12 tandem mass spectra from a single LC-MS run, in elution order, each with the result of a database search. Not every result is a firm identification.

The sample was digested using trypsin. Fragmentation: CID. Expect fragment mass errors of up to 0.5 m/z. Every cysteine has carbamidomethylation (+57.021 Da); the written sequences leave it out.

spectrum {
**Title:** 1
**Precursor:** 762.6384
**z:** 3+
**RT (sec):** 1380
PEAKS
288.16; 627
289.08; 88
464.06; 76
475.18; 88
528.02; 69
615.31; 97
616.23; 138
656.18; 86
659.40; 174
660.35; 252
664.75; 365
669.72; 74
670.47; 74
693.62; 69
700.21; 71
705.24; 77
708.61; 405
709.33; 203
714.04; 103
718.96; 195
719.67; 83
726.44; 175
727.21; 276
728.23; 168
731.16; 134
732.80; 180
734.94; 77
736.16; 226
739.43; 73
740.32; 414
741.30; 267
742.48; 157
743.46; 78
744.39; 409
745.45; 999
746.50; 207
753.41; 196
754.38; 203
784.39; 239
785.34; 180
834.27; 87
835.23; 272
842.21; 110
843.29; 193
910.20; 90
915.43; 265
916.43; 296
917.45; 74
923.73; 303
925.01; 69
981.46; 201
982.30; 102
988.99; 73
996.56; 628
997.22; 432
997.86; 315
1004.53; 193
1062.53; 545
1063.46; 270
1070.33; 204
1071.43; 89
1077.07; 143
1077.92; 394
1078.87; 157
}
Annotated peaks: no ion series assigned
Match: not identified

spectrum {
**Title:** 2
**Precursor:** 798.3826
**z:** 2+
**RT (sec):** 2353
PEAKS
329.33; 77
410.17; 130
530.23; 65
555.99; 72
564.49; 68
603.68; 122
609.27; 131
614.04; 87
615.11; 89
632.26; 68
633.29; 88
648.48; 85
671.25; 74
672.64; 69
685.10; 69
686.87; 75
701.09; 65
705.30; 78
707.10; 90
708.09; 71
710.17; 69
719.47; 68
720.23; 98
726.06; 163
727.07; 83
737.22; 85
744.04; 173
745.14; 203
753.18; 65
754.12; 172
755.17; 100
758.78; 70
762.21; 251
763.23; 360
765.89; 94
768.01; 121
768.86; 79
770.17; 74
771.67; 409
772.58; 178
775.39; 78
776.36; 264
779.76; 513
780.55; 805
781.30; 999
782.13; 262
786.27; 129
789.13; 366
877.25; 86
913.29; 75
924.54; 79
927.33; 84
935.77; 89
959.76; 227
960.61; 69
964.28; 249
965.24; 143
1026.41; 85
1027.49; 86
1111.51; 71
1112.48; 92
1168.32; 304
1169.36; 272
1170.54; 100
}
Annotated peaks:
p-H2O 2+: 789.13
y11: 1168.32
y11 13C: 1169.36
y7: 776.36
y9: 964.28
y9 13C: 965.24
b5-H2O: 410.17
y8: 877.25
y10: 1111.51
b7: 632.26
y5-NH3: 530.23
Match: GTVAVGFSTNDN[+0.9840]GEVK
Certainty: leaning
Alternatives: GTVAVGFSTN[+0.9840]DNGEVK (doubtful)

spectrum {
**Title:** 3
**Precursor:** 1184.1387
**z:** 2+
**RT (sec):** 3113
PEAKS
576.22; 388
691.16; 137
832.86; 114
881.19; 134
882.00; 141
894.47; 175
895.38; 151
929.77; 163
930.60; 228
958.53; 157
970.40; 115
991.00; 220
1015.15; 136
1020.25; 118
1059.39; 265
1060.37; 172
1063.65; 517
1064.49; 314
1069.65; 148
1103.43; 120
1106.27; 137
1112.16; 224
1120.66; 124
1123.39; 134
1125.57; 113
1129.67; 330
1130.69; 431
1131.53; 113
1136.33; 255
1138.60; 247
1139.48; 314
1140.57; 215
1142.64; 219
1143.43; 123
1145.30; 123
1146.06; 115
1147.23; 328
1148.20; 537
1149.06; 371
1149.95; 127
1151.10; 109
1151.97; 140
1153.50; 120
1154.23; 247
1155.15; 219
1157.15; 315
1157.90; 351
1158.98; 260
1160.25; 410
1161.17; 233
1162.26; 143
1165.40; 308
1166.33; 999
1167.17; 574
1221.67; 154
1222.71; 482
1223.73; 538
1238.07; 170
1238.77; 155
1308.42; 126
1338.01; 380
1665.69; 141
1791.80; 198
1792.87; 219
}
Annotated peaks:
y22 2+ or b11-H2O: 1063.65
y5: 576.22
y10: 1059.39
b12: 1138.60
b19 13C: 1792.87
b19: 1791.80
y10 13C: 1060.37
y20 2+: 958.53
y6: 691.16
y21 2+: 1015.15
y17 2+: 832.86
Match: KIPIGPPPPPSGGLPGTLN[+0.9840]SDQAR
Certainty: fairly confident

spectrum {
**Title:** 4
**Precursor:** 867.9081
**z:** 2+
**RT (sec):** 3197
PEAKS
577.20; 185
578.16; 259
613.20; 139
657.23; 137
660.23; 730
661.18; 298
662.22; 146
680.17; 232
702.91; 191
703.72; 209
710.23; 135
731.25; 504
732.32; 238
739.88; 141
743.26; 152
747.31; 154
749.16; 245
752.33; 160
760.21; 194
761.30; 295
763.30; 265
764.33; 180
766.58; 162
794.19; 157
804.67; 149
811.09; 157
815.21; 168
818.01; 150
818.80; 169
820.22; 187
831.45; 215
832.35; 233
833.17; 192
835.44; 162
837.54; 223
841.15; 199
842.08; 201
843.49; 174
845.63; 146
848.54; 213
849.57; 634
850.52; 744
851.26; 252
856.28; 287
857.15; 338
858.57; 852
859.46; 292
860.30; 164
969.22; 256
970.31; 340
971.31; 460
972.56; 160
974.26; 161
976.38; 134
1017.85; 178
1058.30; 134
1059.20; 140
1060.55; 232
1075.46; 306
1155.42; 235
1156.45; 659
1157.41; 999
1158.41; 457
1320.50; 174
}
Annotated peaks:
p-H2O 2+: 858.57
y6: 660.23
y7: 731.25
b10: 1075.46
y6 13C: 661.18
b7: 761.30
y7 13C: 732.32
b11-NH3: 1155.42
y9: 974.26
b7-H2O: 743.26
b6-NH3: 657.23
Match: IADFNLSN[+0.9840]QAPDMAAR
Certainty: doubtful
Alternatives: IADFNLSNQ[+0.9840]APDMAAR (doubtful); IADFN[+0.9840]LSNQAPDMAAR (doubtful)

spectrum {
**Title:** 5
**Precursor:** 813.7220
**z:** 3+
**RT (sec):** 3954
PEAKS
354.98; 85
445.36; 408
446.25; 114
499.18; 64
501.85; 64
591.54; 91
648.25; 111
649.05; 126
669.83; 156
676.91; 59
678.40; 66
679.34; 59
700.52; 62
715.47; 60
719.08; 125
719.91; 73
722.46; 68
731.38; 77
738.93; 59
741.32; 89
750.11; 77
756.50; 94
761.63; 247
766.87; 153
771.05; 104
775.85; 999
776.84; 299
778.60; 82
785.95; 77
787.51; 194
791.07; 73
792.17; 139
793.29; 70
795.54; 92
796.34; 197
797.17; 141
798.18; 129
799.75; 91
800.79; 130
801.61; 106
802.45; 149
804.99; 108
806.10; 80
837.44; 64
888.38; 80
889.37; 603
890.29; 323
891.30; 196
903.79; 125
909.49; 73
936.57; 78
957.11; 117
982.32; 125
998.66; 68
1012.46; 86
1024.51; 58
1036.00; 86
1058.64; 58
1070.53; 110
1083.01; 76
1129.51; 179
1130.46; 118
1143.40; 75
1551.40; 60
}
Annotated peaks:
b14 2+: 775.85
y9: 889.37
y9 2+: 445.36
y9 13C: 890.29
y15 2+: 761.63
b12 2+: 669.83
b14-H2O 2+: 766.87
y8: 792.17
b19 2+: 982.32
b17 2+: 888.38
y8 13C: 793.29
y10 2+: 501.85
b21-H2O 2+: 1058.64
Match: DKFPEAN[+0.9840]DFGSEVIPGATSIGMR
Certainty: tentative

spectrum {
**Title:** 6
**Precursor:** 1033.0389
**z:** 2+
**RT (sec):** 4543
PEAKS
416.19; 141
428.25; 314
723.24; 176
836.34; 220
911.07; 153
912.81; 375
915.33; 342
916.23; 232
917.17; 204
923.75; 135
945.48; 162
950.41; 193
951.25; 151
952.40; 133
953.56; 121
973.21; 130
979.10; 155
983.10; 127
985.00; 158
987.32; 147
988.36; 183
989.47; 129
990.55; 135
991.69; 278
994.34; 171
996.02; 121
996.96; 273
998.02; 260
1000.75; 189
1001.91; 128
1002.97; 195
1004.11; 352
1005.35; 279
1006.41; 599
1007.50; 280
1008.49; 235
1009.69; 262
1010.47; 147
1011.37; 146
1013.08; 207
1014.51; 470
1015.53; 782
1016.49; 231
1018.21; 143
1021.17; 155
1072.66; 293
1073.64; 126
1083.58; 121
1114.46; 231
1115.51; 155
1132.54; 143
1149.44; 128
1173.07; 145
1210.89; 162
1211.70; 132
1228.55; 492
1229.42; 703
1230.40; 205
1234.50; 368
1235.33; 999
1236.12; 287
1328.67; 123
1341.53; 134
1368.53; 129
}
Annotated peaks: no ion series assigned
Match: unknown

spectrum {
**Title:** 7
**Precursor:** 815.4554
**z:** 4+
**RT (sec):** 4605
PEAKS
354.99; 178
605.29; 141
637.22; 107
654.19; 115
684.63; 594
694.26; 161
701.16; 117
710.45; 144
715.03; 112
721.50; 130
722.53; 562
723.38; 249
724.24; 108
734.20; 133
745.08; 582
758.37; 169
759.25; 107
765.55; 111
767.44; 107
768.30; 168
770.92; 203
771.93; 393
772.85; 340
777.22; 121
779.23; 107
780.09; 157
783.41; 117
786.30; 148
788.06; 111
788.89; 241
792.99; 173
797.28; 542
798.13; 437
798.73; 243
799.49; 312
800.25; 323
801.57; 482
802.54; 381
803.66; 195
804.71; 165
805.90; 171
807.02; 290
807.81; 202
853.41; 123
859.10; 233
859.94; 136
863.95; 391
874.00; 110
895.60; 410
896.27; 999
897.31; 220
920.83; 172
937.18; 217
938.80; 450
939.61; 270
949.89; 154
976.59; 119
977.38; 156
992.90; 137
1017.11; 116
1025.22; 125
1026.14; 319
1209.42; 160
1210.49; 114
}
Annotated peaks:
y25 3+: 896.27
y13 2+: 722.53
y14 2+: 771.93
y16 2+: 863.95
b16 2+: 859.10
b18 2+: 937.18
y17 2+: 920.83
b11: 1209.42
y18 2+: 977.38
b13 2+: 710.45
b11 2+: 605.29
b11 13C: 1210.49
Match: SDELEPTRPAIPILLAVGAVHQHLIQN[+0.9840]GLR
Certainty: leaning
Alternatives: SDELEPTRPAIPILLAVGAVHQHLIQ[+0.9840]NGLR (doubtful)

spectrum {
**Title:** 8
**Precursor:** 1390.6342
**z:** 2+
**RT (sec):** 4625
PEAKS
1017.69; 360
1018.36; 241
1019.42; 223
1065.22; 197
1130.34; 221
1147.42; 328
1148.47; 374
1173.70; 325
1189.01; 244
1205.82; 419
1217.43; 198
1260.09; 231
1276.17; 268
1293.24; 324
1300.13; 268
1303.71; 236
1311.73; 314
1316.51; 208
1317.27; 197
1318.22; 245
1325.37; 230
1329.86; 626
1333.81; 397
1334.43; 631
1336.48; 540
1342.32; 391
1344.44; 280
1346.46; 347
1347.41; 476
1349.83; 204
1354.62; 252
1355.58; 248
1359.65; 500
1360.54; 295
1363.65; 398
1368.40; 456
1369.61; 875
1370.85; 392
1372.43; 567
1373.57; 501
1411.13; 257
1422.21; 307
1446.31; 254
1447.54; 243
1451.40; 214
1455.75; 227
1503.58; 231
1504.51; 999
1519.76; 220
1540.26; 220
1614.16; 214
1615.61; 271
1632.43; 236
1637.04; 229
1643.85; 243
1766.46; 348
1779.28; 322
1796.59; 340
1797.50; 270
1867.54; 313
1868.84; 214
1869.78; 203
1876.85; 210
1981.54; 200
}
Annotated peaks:
b10: 1147.42
y13: 1503.58
b10-NH3: 1130.34
b12-NH3: 1316.51
y11: 1349.83
Match: NPETDDQLAYEGPDFLDLDENLQK with an M+1 precursor
Certainty: tentative

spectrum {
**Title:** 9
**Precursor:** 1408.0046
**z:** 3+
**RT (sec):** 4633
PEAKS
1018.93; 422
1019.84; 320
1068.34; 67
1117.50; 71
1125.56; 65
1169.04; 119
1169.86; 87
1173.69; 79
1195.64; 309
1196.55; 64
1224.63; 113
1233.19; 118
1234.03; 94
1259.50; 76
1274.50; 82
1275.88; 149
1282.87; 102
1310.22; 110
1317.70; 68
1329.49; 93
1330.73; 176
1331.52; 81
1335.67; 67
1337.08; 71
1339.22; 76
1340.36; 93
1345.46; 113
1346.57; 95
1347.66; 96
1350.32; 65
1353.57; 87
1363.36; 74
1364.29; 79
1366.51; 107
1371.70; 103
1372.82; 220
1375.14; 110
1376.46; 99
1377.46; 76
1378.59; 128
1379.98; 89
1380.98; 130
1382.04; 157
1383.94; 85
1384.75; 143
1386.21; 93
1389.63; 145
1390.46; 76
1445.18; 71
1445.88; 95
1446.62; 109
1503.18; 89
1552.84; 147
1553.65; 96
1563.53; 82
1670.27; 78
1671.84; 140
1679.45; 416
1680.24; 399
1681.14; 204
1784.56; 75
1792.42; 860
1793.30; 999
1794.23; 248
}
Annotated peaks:
y32 2+: 1792.42
y17 2+: 1018.93
y30 2+: 1679.45
y32 3+: 1195.64
y27 2+: 1552.84
y20 2+: 1169.04
y21 2+: 1233.19
y22 2+: 1282.87
y25 2+: 1445.88
y36 3+: 1364.29
y23 2+: 1339.22
b10: 1117.50
y19 2+: 1125.56
Match: MTFEEPEPGVTIVNLVQSNVPEEDRYGNETVVENTER with an M+1 precursor
Certainty: fairly confident

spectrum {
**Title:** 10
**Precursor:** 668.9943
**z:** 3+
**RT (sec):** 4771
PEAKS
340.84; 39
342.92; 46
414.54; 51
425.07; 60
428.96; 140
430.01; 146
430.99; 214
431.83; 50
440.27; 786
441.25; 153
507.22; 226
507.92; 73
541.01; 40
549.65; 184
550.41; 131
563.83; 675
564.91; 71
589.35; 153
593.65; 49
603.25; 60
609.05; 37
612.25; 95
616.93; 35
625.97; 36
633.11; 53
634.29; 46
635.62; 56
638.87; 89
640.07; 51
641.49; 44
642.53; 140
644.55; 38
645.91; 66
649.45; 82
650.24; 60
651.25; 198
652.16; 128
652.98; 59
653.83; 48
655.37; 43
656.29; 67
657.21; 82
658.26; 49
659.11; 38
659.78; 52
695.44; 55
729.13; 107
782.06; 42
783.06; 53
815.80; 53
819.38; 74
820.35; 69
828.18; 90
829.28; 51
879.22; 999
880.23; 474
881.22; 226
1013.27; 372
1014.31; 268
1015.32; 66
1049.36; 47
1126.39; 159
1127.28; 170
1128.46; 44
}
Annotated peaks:
y7: 879.22
y7 2+: 440.27
b10 2+: 563.83
y7 13C: 880.23
b9: 1013.27
b9 13C: 1014.31
b9 2+: 507.22
b10: 1126.39
y10 2+: 589.35
b6: 729.13
b11 2+: 612.25
b7: 828.18
y11 2+: 638.87
y3: 425.07
y12 2+: 695.44
b7 13C: 829.28
y9: 1049.36
Match: N[+0.9840]GEWQIVQGLPIDEYSR
Certainty: fairly confident
Alternatives: NGEWQ[+0.9840]IVQGLPIDEYSR (doubtful)

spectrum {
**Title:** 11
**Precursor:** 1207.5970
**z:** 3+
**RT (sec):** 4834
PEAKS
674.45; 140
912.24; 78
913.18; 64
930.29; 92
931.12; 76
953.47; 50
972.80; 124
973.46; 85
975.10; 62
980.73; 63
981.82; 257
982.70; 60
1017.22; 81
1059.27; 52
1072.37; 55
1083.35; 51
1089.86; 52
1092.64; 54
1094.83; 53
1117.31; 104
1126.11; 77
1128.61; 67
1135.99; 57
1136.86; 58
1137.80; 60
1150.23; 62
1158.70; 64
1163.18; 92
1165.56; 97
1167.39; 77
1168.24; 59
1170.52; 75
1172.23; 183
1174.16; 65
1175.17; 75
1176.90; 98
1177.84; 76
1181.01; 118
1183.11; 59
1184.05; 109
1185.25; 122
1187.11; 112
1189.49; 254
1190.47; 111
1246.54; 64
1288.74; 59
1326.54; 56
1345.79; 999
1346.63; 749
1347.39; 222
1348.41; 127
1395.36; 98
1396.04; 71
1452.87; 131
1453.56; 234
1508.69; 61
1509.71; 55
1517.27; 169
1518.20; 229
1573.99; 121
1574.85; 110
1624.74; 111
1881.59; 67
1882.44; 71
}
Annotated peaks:
y24 2+: 1345.79
y27 2+: 1517.27
y12 2+: 674.45
y26 2+: 1452.87
y28 2+: 1573.99
y29 2+: 1624.74
y25 2+: 1395.36
y21-NH3 2+ or y21-H2O 2+: 1165.56
b9: 930.29
y21 2+: 1174.16
y29 3+: 1083.35
Match: DSVATLEDVPFVDNDVTLDKVPPVGQSLYDESR with an M+1 precursor
Certainty: fairly confident

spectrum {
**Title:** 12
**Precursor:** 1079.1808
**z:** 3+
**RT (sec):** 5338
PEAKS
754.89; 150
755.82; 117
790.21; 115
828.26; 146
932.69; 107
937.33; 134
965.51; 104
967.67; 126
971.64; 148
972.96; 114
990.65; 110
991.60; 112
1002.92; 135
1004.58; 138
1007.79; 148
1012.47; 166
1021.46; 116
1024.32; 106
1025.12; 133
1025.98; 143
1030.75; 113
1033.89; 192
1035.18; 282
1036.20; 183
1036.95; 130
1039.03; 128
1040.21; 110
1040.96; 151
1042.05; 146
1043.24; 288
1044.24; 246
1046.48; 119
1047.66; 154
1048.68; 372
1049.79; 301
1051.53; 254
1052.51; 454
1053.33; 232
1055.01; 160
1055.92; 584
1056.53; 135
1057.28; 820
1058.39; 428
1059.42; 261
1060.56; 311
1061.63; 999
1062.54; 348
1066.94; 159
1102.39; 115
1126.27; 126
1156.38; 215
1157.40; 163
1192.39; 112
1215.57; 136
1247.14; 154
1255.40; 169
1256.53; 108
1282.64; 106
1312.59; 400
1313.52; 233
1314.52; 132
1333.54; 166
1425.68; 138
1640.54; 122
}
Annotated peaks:
y9: 1057.28
y9 13C: 1058.39
y10: 1156.38
y11: 1255.40
y10 13C: 1157.40
y14 2+: 754.89
b8: 937.33
y6: 790.21
b18 2+: 990.65
y11 13C: 1256.53
Match: NVDNFFAENEQLAFSPGVVVPGIYYSDDK with an M+1 precursor
Certainty: tentative